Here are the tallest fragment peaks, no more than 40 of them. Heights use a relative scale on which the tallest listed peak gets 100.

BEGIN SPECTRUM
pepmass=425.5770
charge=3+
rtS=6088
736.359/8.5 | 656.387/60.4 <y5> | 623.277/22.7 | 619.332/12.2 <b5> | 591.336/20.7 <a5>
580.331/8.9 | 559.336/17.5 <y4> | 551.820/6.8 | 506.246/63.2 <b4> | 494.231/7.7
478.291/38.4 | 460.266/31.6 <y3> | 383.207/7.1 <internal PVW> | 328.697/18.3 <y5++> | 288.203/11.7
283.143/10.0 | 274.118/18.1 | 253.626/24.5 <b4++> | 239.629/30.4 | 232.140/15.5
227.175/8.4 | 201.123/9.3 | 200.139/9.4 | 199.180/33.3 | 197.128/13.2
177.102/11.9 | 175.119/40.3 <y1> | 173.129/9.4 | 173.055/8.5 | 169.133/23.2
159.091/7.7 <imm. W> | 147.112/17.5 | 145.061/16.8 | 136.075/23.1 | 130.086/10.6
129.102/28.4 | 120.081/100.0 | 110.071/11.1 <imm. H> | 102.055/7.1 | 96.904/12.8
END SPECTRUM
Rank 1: DRPHLPVWVR
Chance of being right: 99%
Other contenders: none
Modifications: none; Formula: C59H91N19O13; Calculated monoisotopic mass: 1273.7044 Da; Error: +3.8 ppm; Intensity explained: 38%; Backbone bonds with an ion: 5 of 9; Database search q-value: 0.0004; Measured neutral mass: 1273.709 Da; Order not shown by the fragments: D1-H4, W8-V9

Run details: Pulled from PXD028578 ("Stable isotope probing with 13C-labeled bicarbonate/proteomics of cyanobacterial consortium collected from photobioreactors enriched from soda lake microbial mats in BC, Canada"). Derived from Phormidium sp. OSCR. Experimental condition: material: cell pellet; treatment: 13C-bicarbonate (2% 13C); setting: stirred photobioreactor, 16:8 h light:dark. Protease used: trypsin. Peptides were fragmented with HCD and the spectra were recorded on Q Exactive.